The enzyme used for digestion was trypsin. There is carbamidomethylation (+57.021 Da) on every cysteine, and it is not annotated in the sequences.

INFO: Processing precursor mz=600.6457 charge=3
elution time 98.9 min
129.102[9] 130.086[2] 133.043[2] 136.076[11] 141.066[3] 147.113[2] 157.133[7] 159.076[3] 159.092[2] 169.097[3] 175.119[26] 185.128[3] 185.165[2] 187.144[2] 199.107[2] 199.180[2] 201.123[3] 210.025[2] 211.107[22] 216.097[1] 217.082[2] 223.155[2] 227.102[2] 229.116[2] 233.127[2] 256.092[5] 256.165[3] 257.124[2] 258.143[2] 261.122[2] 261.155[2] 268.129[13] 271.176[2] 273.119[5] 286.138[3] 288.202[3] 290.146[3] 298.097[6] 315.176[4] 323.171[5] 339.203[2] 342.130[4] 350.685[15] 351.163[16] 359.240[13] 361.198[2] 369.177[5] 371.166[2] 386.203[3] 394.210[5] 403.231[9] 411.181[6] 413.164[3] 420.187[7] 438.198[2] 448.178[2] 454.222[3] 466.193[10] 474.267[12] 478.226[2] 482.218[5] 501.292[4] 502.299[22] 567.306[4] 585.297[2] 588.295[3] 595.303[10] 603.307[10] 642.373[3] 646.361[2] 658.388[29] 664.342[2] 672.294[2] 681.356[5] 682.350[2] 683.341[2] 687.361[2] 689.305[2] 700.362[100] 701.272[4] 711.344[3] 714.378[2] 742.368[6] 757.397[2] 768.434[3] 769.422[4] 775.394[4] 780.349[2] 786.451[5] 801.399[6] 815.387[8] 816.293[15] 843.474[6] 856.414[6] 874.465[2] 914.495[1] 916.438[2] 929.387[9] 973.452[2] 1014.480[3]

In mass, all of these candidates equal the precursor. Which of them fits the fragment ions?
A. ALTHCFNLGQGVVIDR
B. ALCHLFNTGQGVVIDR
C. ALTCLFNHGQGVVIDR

ALCHLFNTGQGVVIDR, labeled B.

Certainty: firm
What each peak is: 133.043: immonium C(cam) | 157.133: a2 | 175.119: y1 | 185.128: b2 | 256.165: internal GVV | 273.119: y2-NH3 | 290.146: y2 | 386.203: y3-NH3 | 403.231: y3 | 411.181: internal LCH | 420.187: internal FNTG | 454.222: a4 | 482.218: b4 | 502.299: y4 | 567.306: a5 | 595.303: b5 | 658.388: y6 | 714.378: a6 | 742.368: b6 | 768.434: y7-H2O | 769.422: y7-NH3 | 786.451: y7 | 843.474: y8 | 856.414: b7 | 1014.480: b9